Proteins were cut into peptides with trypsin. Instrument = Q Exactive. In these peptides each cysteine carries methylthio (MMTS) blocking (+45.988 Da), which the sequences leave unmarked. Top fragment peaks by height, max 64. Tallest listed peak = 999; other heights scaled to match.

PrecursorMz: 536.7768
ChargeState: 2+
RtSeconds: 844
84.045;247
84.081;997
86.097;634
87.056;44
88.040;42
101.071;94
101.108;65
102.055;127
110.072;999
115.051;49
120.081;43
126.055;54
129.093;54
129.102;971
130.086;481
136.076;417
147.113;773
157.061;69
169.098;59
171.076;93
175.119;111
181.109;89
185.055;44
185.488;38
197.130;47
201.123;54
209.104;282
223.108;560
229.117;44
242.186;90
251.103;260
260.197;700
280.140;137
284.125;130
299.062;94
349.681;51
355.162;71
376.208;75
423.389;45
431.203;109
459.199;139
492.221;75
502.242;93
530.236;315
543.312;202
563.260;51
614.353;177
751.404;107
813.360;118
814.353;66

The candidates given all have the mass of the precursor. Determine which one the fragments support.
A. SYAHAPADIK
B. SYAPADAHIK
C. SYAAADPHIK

Result: A, SYAHAPADIK. Matched b and y ions stand at 10 for A, 6 for B and 6 for C.

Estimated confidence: near certain
Ion assignments: imm(K-NH3) at 84.081, imm(L/I) at 86.097, imm(D) at 88.040, imm(K) at 101.108, imm(H) at 110.072, y1-H2O+ at 129.102, y1-NH3+ at 130.086, imm(Y) at 136.076, y1+ at 147.113, internal AP at 169.098, internal AH-CO at 181.109, internal DI-CO at 201.123, internal AH at 209.104, a2+ at 223.108, internal DI at 229.117, y2-H2O+ at 242.186, b2+ at 251.103, y2+ at 260.197, internal AHA at 280.140, internal PAD at 284.125, internal APAD at 355.162, y7++ at 376.208, a4+ at 431.203, b4+ at 459.199, a5+ at 502.242, b5+ at 530.236, y5+ at 543.312, y6+ at 614.353, y7+ at 751.404, b8+ at 813.360